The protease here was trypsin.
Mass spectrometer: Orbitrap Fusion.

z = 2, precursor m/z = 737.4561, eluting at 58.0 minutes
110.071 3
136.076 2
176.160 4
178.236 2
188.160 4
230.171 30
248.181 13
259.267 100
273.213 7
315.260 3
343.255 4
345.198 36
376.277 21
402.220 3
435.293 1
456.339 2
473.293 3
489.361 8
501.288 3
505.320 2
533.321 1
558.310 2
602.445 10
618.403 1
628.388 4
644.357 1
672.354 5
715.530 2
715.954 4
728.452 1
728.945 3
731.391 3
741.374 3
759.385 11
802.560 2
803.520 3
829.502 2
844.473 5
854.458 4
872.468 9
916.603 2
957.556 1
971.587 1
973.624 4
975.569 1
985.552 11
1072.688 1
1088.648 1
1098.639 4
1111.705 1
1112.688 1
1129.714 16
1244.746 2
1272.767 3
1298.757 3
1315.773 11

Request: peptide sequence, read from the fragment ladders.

The neutral mass is 1472.898 Da for the 2+ precursor at m/z 737.4561.

We read the y series from the C-terminus, starting from water plus a proton (19.018):
y1 376.277: +357.259 = K(+229.16)
y2 489.361: +113.084 = L/I
y3 602.445: +113.084 = L/I
y4 715.530: +113.085 = L/I
y5 802.560: +87.030 = S
y6 916.603: +114.043 = N
y7 973.624: +57.021 = G
y8 1072.688: +99.064 = V
y9 1129.714: +57.026 = G
Remaining mass between the last y ion and MH+: 344.19 = perhaps D, after taking off the terminal +229.16

b ladder as read from the N-terminus, with a proton (1.007) as the base:
b1 345.198: +344.191 = perhaps D, after taking off the terminal +229.16
b2 402.220: +57.022 = G
b3 501.288: +99.068 = V
b4 558.310: +57.022 = G
b5 672.354: +114.044 = N
b6 759.385: +87.031 = S
b7 872.468: +113.083 = L/I
b8 985.552: +113.084 = L/I
b9 1098.639: +113.087 = L/I
Final b -> MH+ less water: 357.26 = K(+229.16)

What the steps support is (344.191 Da)GVGNSLLLK(tmt); they leave the rest open. Mass does not tell L from I, so L stands for either.

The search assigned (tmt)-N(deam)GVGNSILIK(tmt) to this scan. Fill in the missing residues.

Gap 344.191 -> (tmt)-N(deam) (344.190)
Whole peptide: calculated 1472.897 Da, measured 1472.898.

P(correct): 0.99
Annotation: 230.171 cleaved tag | 345.198 b1+ | 376.277 y1+ | 402.220 b2+ | 473.293 a3+ | 489.361 y2+ | 501.288 b3+ | 558.310 b4+ | 602.445 y3+ | 644.357 a5+ | 672.354 b5+ | 715.530 y4+ | 728.452 prec-H2O++ | 728.945 prec-NH3++ | 731.391 a6+ | 741.374 b6-H2O+ | 759.385 b6+ | 802.560 y5+ | 844.473 a7+ | 854.458 b7-H2O+ | 872.468 b7+ | 916.603 y6+ | 957.556 a8+ | 973.624 y7+ | 985.552 b8+ | 1072.688 y8+ | 1098.639 b9+ | 1111.705 y9-H2O+ | 1112.688 y9-NH3+ | 1129.714 y9+